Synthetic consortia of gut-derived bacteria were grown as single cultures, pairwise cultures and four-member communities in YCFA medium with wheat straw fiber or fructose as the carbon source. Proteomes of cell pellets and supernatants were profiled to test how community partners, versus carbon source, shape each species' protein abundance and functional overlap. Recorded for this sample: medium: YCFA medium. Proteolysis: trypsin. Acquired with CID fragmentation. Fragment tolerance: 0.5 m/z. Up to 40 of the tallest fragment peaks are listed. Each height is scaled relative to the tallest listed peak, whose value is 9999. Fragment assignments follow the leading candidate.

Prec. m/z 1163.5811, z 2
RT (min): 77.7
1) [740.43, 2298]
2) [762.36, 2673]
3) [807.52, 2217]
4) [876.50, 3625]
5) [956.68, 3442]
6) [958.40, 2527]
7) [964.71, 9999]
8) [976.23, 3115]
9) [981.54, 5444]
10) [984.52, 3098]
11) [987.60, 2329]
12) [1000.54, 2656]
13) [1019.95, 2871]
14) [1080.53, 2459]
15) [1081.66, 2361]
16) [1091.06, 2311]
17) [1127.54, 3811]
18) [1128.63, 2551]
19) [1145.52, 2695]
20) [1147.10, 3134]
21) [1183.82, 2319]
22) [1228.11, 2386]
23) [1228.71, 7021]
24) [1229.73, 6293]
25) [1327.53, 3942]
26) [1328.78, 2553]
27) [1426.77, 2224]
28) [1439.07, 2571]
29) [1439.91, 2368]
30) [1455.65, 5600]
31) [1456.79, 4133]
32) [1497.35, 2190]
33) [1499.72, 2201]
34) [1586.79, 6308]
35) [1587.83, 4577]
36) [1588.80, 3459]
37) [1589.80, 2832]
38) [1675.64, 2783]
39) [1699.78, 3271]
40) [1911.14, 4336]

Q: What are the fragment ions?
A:
y9 964.71
y10 1127.54
y11 1228.71
y12 1327.53
y13 1455.65
y14 1586.79
y15 1699.78
y17 1911.14
y18^2+ 984.52
y19^2+ 1019.95
b7 740.43
b9-H2O 981.54
b10-H2O 1080.53
y10 iso1 1128.63
y11 iso1 1229.73
y13 iso1 1456.79
y14 iso1 1587.83

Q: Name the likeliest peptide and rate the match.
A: WTAGPNIMQVTYGSLFENVAK
How sure: 0.99
Close rivals: n/a

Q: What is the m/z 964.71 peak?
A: The ion y9 gives the peak at m/z 964.71; it corresponds to the last 9 residues (GSLFENVAK), charge 1+.

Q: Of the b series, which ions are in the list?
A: b7.

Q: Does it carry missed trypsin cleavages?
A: Count: 0.

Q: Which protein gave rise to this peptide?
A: Long-chain acyl-CoA synthetase (SAMN02745229_02182, A0A1M5ZE16, Butyrivibrio fibrisolvens), residues 23 to 43.